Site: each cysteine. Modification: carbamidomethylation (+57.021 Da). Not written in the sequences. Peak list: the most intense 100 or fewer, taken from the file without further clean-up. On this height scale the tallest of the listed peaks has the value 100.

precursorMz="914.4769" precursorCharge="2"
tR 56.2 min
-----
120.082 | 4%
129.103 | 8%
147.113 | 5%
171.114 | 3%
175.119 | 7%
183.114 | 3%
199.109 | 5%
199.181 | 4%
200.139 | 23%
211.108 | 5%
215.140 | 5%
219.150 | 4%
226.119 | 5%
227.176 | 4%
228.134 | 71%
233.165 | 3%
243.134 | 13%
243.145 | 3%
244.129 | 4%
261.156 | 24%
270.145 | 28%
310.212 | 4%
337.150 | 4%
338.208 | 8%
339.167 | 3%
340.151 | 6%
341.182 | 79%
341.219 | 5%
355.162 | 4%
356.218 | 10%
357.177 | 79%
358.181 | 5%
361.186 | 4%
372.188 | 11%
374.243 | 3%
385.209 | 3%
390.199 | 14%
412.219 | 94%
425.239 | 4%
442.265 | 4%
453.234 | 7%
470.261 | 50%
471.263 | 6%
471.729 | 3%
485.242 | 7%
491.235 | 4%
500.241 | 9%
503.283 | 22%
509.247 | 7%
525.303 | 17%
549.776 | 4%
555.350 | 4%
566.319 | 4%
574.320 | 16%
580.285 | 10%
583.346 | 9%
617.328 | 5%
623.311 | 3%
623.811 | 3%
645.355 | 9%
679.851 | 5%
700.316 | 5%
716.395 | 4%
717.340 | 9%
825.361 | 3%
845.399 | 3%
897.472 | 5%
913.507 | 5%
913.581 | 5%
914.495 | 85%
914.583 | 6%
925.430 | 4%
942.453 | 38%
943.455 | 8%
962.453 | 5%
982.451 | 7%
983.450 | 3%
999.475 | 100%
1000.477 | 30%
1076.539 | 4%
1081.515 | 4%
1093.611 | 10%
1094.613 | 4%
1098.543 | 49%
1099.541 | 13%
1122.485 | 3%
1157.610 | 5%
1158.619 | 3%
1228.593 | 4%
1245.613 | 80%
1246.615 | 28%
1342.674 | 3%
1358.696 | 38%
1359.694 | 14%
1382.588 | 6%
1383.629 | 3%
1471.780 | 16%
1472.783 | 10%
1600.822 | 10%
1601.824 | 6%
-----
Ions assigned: {"999.475": "y9+", "1245.613": "y11+", "357.177": "b3+", "228.134": "b2+", "470.261": "b4+", "1098.543": "y10+", "942.453": "y8+", "1358.696": "y12+", "1000.477": "y9+ M+1", "1246.615": "y11+ M+1", "200.139": "a2+", "503.283": "int ELIF", "1471.780": "y13+", "1359.694": "y12+ M+1", "243.134": "int LE", "1099.541": "y10+ M+1", "1093.611": "b10-H2O+", "580.285": "y5+", "356.218": "int LEL", "1600.822": "y14+", "1472.783": "y13+ M+1", "717.340": "y6+", "500.241": "y9++", "583.346": "b5+", "338.208": "int LEL-H2O", "943.455": "y8+ M+1", "509.247": "y4+", "453.234": "b4-NH3+", "175.119": "y1+", "982.451": "y9-NH3+", "1601.824": "y14+ M+1", "340.151": "b3-NH3+", "471.263": "b4+ M+1", "211.108": "b2-NH3+", "700.316": "y6-NH3+", "215.140": "int LE-CO", "358.181": "b3+ M+1", "679.851": "y12++", "226.119": "int PQ", "555.350": "a5+", "120.082": "imm F", "1228.593": "y11-NH3+", "566.319": "b5-NH3+", "1081.515": "y10-NH3+", "1094.613": "b10-H2O+ M+1", "442.265": "a4+", "491.235": "y4-H2O+", "925.430": "y8-NH3+", "199.181": "int LI-CO", "227.176": "int LI", "549.776": "y10++", "623.811": "y11++ M+1", "623.311": "y11++", "471.729": "y8++", "339.167": "b3-H2O+", "374.243": "int LIF", "845.399": "y7+", "983.450": "y9-NH3+ M+1"}
Candidates:
1. NLELIFVGPQHAGNYR (0.99)
Chemical formula: C83H126N24O23 | Theoretical neutral mass: 1826.9428 Da | Mass error: -1.9 ppm | Bond coverage: 12 of 15 | From protein: Alpha-1B-glycoprotein (A1BG, P04217) | Protein's organism: Homo sapiens | Neutral mass: 1826.939 Da

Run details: Sample: Homo sapiens. The sample: clinical group: histologically normal; time: fetal; material: gut; extract: basic reversed-phase peptide fractionation; method: basic reversed-phase fractionation, LTQ Orbitrap Elite; fraction: 02. Spectra were acquired by HCD fragmentation.